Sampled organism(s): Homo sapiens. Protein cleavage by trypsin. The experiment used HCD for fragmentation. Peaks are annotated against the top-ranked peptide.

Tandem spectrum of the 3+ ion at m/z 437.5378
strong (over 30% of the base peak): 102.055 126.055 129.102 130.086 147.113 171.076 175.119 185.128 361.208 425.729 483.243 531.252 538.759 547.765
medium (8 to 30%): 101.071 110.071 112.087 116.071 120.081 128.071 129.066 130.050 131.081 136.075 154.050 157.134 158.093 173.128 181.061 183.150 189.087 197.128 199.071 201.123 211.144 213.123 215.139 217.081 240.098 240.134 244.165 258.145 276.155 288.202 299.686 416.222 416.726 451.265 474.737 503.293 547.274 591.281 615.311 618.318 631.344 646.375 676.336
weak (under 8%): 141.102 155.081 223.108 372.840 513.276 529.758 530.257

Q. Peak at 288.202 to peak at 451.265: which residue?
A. The distance between the peaks is 163.063, which fits the residue mass of tyrosine (Y), 163.063.

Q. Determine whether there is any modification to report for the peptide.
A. No, none to report.

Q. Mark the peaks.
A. 175.12 is y1 | 288.20 is y2 | 451.27 is y3 | 361.21 is y5++ | 425.73 is y6++ | 483.24 is y7++ | 547.77 is y8++ | 591.28 is y9++ | 217.08 is b2 | 158.09 is y1-NH3 | 416.73 is y6-H2O++ | 538.76 is y8-H2O++ | 199.07 is b2-H2O | 102.06 is a1 | 189.09 is a2 | 112.09 is imm. R-NH3 | 136.08 is imm. Y

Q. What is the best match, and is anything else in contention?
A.
#1 ESEDENRYIR [near certain, 99%]

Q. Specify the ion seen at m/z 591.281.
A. The ion observed at m/z 591.281 is y9++. It represents the last 9 residues (SEDENRYIR), charge 2+.